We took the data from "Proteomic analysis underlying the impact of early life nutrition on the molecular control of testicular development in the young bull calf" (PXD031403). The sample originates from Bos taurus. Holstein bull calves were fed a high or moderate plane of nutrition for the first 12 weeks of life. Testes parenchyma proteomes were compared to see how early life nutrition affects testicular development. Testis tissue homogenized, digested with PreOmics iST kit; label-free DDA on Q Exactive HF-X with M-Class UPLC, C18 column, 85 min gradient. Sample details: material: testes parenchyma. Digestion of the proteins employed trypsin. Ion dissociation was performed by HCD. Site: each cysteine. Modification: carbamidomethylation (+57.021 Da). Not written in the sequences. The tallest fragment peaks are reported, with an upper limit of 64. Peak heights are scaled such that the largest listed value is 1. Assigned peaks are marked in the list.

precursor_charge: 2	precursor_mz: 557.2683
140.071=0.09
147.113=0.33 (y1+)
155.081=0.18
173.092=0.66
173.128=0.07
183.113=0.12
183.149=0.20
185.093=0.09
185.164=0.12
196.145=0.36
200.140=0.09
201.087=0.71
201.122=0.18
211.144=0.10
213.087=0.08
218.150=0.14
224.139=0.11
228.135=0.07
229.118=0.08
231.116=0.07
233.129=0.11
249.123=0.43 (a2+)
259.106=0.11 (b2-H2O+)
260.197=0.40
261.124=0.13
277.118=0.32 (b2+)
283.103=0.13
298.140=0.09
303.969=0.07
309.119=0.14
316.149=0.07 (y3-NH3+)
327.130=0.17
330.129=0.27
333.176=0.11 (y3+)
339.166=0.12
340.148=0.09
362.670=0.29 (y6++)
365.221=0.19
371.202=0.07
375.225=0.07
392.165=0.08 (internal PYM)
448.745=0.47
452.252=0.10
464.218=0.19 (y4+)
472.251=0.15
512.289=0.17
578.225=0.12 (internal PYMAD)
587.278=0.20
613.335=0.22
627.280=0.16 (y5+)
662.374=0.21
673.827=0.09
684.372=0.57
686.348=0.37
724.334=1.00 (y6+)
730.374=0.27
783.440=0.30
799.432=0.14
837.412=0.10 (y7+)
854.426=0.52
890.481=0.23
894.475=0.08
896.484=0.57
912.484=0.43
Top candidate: EFIPYMADK (confidence 90%); or EFIPYMDAK (confidence 5%)
The peaks leave doubt about the order of one residue pair.
Mods: none
Calculated monoisotopic mass: 1112.5212 Da
Bond coverage: 6 of 8
From protein: UDP-glucose ceramide glucosyltransferase-like 1 (UGGT1, A0AAA9TE87)
Protein's organism: Bos taurus
Neutral mass: 1112.522 Da
Probable second peptide in the scan: AEEVATFFAK [z=2] - b2+ = 201.087; y2+ = 218.150; b3+ = 330.129; y3+ = 365.221; y4+ = 512.289; y5+ = 613.335; y6+ = 684.372; y7+ = 783.440; y8+ = 912.484